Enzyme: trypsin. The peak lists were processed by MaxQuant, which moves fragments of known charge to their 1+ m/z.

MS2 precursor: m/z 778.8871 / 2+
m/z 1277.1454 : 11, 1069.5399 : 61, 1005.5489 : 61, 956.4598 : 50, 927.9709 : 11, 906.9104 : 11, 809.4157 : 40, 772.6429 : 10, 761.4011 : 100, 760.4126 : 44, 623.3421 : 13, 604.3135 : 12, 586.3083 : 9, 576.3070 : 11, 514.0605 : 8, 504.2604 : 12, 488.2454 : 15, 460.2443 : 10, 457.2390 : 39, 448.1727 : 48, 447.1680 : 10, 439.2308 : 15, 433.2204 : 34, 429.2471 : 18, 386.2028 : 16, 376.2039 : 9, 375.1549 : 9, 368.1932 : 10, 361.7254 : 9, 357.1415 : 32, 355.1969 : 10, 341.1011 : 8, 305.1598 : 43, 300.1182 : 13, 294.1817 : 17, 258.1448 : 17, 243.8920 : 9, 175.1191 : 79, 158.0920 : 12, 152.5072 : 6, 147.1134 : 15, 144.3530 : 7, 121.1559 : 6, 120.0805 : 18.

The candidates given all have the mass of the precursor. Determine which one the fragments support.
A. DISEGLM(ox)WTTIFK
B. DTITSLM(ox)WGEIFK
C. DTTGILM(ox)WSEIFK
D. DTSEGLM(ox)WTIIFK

Chosen: C (DTTGILM(ox)WSEIFK).

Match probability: 0.99
Matched peaks: y8-CH4SO (1005.5489), y8 (1069.5399), y7 (956.4598), y6 (809.4157), b4-H2O (357.1415), Imm-F (120.0805), y2 (294.1817), y1 (147.1134), y5 (623.3421), b3-H2O (300.1182), b4 (375.1549)